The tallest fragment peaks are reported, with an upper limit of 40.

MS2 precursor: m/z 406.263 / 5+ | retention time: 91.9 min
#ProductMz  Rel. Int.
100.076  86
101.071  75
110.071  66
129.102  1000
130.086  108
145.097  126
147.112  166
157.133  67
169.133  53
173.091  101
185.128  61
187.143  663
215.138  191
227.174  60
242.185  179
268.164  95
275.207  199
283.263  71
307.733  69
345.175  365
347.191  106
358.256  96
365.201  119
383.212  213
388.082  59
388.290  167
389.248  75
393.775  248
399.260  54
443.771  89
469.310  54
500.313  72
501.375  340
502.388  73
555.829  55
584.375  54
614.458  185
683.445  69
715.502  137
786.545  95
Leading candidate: TLKIQVKDTTIATILLKK (99%)
PTMs: none | Theoretical neutral mass: 2026.2766 Da | Observed mass: 2026.279 Da
Fragment matches: y1 147.11; y2 275.21; y3 388.29; y4 501.38; y5 614.46; y5 2+ 307.73; y6 715.50; y6 2+ 358.26; y7 786.55; y7 2+ 393.78; b2 215.14; b5 584.38; b6 683.45; y1-H2O 129.10; y1-NH3 130.09; b10-H2O 2+ 555.83; a2 187.14; internal AT-CO 145.10; internal IA-CO 157.13; internal AT 173.09; internal IA 185.13; internal IL 227.17; internal LK 242.19; internal KDT 345.18; internal IATI 399.26; internal KIQV 469.31; Q immonium 101.07

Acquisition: The sample material stems from Homo sapiens. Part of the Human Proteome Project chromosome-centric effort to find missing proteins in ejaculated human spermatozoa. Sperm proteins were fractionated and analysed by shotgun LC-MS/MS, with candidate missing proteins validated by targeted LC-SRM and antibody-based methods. Conditions of this sample: material: ejaculated spermatozoa. Protease: trypsin. The peptide ions were fragmented by HCD.